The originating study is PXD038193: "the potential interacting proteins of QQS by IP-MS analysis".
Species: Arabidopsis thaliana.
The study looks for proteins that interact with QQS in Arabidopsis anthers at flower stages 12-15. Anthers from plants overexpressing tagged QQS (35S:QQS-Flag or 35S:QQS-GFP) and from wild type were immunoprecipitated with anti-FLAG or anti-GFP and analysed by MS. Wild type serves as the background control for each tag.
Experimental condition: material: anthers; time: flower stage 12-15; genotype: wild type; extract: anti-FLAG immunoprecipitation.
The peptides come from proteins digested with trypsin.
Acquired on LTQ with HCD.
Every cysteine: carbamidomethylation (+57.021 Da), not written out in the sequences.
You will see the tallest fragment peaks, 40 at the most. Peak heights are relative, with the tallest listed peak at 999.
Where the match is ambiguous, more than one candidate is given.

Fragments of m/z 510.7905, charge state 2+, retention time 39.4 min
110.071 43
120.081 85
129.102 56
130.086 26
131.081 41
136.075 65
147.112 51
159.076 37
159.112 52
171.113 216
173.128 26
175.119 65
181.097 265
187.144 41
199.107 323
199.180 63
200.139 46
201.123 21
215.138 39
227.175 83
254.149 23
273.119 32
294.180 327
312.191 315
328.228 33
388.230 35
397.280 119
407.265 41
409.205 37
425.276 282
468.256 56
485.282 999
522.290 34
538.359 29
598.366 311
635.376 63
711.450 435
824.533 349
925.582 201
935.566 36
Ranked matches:
1. ASNILIDFK 90%
Mods: none | Error: +1.3 ppm | Share of listed intensity explained: 15% | Neutral mass: 1019.566 Da | Stretches of unproven order: A1-S2
Peak annotations: 120.081 = imm. F, 129.102 = y1-H2O, 130.086 = y1-NH3, 131.081 = a2, 147.112 = y1, 159.076 = b2, 273.119 = b3, 294.180 = y2, 409.205 = y3, 522.290 = y4, 635.376 = y5